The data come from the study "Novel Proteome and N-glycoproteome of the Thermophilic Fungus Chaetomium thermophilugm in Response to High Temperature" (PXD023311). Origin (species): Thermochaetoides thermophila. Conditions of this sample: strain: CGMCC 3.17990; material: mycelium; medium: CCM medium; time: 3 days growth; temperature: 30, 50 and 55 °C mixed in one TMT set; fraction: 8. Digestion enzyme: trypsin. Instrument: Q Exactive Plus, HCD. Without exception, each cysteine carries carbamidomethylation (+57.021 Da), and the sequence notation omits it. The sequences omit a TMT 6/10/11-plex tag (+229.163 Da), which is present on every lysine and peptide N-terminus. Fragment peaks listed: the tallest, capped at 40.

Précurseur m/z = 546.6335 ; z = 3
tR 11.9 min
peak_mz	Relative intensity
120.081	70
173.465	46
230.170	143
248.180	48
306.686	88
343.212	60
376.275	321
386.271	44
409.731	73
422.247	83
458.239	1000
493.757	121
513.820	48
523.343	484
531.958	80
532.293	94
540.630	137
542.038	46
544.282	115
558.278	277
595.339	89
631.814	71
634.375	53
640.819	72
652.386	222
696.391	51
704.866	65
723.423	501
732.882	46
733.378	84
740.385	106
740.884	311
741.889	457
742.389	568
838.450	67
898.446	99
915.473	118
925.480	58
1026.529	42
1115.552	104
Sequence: RPETSDAEFK
Est. probability: 0.99
Modifications: only the fixed ones
Calculated mass: 1636.8826 Da
Precursor mass error: -2.4 ppm
Matched intensity: 63%
Taxon: Chaetomium thermophilum
Observed mass: 1636.879 Da
Marked peaks: imm F at 120.081, whole tag at 230.170, b3++ at 306.686, y1 at 376.275, b1 at 386.271, b6++ at 458.239, b7++ at 493.757, y2 at 523.343, precursor-H2O+++ at 540.630, b8++ at 558.278, b3-NH3 at 595.339, b9++ at 631.814, y3-H2O at 634.375, y3 at 652.386, b4-NH3 at 696.391, y4 at 723.423, y5 at 838.450, b6-NH3 at 898.446, b6 at 915.473, y6 at 925.480, y7 at 1026.529, b8 at 1115.552